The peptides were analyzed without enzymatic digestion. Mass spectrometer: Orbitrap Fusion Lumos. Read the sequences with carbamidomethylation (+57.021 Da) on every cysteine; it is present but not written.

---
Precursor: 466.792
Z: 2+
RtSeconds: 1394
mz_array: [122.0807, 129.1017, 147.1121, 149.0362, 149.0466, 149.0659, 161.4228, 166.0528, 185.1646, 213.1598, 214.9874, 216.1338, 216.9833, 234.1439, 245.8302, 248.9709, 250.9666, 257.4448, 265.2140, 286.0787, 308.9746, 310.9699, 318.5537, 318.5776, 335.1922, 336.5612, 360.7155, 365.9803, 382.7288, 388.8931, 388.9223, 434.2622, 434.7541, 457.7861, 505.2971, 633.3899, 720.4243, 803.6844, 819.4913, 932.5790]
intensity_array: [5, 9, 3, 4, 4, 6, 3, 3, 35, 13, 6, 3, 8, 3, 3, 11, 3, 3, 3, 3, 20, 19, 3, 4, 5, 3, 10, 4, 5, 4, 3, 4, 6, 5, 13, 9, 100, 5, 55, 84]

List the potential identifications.
IVSKAVTSK
Chance of being right: 99%

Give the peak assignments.
y1-H2O (129.1017) | y1 (147.1121) | a2 (185.1646) | b2 (213.1598) | y2-H2O (216.1338) | y2 (234.1439) | y3 (335.1922) | y7(2+) (360.7155) | y4 (434.2622) | precursor-H2O(2+) (457.7861) | y5 (505.2971) | y6 (633.3899) | y7 (720.4243) | y8 (819.4913) | precursor (932.5790)

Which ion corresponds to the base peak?
The peak at m/z 720.4243 is assigned to y7, which represents the last 7 residues (SKAVTSK), charge 1+.